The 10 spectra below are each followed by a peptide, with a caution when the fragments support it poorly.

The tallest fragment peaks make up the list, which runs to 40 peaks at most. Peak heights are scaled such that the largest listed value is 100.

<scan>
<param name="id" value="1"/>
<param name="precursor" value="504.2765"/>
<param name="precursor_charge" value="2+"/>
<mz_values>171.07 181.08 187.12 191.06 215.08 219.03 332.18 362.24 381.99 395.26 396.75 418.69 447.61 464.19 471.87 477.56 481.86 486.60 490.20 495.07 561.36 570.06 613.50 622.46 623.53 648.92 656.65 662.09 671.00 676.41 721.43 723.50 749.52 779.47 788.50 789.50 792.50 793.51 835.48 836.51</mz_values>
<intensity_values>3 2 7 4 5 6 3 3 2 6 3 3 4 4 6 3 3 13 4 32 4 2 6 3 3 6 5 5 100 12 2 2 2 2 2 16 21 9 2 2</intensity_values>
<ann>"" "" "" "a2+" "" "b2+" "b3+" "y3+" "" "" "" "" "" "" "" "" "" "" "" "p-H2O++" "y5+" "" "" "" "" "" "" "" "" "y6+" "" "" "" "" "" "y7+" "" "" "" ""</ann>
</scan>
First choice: AFLDAQNPK(+4.03) (very strong, 99%)
Chemical formula: C45H66[2H]4N12O14; Precursor error: -0.1 ppm; Intensity explained: 25%; Taxon: Homo sapiens

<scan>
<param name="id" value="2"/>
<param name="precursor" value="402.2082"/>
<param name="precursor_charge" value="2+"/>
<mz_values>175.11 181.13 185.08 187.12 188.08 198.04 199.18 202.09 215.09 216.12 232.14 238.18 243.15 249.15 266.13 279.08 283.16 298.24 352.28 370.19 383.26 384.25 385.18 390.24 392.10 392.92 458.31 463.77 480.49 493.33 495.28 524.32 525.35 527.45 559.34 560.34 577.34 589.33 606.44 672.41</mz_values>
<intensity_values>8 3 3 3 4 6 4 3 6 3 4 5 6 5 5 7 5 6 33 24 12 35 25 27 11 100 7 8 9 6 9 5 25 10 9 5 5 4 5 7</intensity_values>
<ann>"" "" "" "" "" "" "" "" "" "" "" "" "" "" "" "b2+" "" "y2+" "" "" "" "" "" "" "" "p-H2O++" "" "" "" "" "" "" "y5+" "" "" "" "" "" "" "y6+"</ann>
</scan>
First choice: MM(+15.99)VAGFK(+4.03) (very weak, 25%) or M(+15.99)MVAGFK(+4.03) (very weak, 5%)
The fragments leave the site open.

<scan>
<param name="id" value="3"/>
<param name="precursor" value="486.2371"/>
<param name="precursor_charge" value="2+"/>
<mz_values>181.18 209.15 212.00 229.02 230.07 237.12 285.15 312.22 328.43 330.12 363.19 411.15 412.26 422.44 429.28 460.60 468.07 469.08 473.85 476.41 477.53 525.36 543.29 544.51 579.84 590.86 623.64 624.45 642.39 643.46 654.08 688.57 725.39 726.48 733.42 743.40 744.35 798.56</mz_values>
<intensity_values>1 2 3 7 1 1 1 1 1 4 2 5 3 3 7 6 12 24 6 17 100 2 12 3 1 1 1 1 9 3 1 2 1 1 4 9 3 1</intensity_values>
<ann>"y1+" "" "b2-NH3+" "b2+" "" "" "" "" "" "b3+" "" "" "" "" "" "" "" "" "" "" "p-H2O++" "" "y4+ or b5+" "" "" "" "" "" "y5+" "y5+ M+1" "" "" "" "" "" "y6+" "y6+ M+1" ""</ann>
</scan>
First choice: NNTVNTM(+15.99)R(+6.02) (very strong, 99%)
Chemical formula: C30[13C]6H64N14O15S; Precursor error: -0.1 ppm; Intensity explained: 58%

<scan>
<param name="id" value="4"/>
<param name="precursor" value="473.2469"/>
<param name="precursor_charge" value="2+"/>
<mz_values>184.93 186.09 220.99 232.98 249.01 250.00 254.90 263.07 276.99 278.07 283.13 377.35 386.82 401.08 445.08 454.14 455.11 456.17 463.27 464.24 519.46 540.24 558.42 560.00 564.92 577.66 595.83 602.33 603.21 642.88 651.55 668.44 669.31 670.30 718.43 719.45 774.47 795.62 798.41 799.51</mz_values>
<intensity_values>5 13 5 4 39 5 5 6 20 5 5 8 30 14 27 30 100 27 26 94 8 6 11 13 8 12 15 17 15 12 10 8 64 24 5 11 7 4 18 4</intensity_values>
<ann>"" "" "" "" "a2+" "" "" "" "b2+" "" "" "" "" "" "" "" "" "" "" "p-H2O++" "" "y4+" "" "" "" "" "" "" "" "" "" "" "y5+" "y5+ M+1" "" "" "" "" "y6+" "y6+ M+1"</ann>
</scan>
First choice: FEEEFIK(+4.03) (very strong, 98%)
Chemical formula: C45H60[2H]4N8O14; Precursor error: -0.1 ppm; Intensity explained: 36%; Taxon: Homo sapiens

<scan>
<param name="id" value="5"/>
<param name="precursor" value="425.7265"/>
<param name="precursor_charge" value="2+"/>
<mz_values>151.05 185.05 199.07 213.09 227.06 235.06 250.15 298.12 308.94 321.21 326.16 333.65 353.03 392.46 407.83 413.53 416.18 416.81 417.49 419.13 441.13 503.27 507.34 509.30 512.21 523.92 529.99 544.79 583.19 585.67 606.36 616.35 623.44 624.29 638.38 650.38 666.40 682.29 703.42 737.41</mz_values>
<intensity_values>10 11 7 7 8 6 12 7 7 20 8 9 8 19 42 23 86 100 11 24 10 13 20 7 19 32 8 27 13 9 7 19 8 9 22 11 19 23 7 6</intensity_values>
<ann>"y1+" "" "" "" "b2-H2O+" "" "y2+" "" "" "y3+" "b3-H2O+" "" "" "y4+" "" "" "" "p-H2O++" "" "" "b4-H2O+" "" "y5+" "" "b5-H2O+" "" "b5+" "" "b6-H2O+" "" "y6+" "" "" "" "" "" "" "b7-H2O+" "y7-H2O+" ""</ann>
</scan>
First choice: EDVDAAVK(+4.03) (very strong, 99%)
Chemical formula: C35H55[2H]4N9O15; Precursor error: +0.3 ppm; Intensity explained: 40%; Taxon: Homo sapiens

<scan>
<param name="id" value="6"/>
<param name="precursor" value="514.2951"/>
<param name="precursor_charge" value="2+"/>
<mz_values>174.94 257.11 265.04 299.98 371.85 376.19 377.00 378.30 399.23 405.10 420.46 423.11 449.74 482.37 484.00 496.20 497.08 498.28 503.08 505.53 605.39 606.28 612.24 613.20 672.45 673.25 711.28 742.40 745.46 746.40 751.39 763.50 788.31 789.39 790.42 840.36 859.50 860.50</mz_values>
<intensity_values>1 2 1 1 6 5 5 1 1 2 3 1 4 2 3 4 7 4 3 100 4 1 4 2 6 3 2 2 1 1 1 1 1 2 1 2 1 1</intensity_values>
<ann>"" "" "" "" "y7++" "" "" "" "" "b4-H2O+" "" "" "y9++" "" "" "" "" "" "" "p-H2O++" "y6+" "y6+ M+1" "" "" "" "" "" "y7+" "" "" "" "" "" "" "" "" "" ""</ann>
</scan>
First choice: EGVHGGLINK(+4.03) (very strong, 99%)
Chemical formula: C44H70[2H]4N14O14; Precursor error: -0.3 ppm; Intensity explained: 61%; Taxon: Homo sapiens

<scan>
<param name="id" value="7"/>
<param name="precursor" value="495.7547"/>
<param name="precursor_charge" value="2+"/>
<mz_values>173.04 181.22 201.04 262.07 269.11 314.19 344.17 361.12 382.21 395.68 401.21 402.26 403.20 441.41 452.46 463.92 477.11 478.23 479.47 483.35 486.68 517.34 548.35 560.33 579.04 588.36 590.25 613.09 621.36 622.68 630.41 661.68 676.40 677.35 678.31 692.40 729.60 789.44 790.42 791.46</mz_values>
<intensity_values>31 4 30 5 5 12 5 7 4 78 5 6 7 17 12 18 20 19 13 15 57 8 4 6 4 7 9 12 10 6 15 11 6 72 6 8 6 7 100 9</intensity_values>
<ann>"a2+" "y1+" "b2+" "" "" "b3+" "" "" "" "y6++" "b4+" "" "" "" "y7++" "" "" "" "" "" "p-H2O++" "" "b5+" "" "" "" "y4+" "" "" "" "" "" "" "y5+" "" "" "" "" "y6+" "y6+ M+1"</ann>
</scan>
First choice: SIISM(+15.99)FDR(+6.02) (very strong, 99%)
Chemical formula: C36[13C]6H69N11O14S; Precursor error: +0.1 ppm; Intensity explained: 63%; Taxon: Homo sapiens

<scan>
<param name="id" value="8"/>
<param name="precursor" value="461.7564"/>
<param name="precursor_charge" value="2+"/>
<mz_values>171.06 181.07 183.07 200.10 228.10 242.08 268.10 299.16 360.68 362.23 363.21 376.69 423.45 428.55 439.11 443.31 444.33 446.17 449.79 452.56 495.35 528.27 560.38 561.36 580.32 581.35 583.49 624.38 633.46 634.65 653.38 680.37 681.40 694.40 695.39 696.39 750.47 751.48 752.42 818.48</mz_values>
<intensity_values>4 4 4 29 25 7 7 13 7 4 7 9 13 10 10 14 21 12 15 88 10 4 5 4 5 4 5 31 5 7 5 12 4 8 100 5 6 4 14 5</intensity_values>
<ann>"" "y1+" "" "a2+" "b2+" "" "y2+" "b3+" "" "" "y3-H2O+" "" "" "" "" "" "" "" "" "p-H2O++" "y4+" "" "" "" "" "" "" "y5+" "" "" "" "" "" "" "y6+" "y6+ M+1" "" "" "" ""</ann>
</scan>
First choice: NLAENISR(+6.02) (very strong, 98%)
Chemical formula: C31[13C]6H65N13O14; Precursor error: +0.8 ppm; Intensity explained: 58%

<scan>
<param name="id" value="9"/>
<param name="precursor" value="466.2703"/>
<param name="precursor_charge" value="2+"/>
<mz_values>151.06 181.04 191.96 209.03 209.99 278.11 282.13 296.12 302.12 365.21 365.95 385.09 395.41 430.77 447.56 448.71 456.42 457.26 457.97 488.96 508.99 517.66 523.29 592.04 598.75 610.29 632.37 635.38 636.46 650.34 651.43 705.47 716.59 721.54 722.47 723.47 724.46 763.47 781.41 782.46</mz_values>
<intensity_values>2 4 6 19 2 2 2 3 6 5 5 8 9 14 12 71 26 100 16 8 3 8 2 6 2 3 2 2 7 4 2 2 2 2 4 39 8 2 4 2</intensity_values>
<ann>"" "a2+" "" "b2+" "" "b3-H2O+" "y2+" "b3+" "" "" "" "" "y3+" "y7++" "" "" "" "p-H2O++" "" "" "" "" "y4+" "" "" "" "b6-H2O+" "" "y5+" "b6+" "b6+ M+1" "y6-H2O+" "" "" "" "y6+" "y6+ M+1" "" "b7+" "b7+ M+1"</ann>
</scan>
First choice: AHSIQIMK(+4.03) (very strong, 99%)
Chemical formula: C40H66[2H]4N12O11S; Precursor error: +0.2 ppm; Intensity explained: 53%; Taxon: Homo sapiens

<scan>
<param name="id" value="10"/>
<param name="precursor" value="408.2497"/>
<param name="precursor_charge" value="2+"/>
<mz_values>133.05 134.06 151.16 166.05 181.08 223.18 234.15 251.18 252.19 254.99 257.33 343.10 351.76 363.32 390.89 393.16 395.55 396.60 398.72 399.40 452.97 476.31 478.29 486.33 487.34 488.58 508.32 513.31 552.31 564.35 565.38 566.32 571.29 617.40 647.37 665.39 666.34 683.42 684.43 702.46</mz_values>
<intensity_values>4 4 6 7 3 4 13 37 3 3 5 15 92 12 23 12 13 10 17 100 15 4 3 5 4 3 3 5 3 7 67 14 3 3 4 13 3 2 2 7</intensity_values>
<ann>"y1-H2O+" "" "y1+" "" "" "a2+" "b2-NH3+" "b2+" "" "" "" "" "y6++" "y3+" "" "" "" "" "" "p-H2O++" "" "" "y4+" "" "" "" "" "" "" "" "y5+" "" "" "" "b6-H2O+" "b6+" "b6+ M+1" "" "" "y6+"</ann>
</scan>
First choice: IHSDIVK(+4.03) (very strong, 99%)
Chemical formula: C36H58[2H]4N10O11; Precursor error: -0.3 ppm; Intensity explained: 66%; Taxon: Homo sapiens

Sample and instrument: The sample was sourced from Homo sapiens. Experimental condition: strain: Flp-In T-REx 293; material: cells; time: 3 h induction. Digest: trypsin. Recorded on LTQ Orbitrap Elite. Low-resolution MS/MS; allow 0.5 m/z on fragment masses.